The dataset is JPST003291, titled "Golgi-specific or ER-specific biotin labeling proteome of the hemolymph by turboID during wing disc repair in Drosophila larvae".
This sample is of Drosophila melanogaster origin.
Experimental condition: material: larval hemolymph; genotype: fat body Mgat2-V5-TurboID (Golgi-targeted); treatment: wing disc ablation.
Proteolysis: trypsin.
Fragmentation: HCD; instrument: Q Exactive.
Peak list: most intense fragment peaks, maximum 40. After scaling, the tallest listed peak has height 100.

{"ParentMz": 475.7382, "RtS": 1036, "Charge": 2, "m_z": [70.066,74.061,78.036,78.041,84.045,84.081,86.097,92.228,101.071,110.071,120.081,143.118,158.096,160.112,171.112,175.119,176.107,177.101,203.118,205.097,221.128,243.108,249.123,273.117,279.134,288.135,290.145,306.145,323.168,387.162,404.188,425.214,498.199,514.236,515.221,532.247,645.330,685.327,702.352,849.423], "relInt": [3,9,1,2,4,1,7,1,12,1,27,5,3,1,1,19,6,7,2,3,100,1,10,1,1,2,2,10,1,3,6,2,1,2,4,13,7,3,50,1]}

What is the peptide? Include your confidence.
1. TFGLQNDR: 0.99

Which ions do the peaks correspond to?
y1 = 175.119; y2 = 290.145; y3 = 404.188; y4 = 532.247; y5 = 645.330; y5^2 = 323.168; y6 = 702.352; y7 = 849.423; y7^2 = 425.214; b2 = 249.123; b3 = 306.145; y2-NH3 = 273.117; y3-NH3 = 387.162; y4-H2O = 514.236; y4-NH3 = 515.221; y6-NH3 = 685.327; b3-H2O = 288.135; a1 = 74.061; a2 = 221.128; GL-CO internal = 143.118; GL internal = 171.112; FG-CO internal = 177.101; FG internal = 205.097; QN internal = 243.108; imm(Q-NH3) = 84.045; imm(L/I) = 86.097; imm(Q) = 101.071; imm(F) = 120.081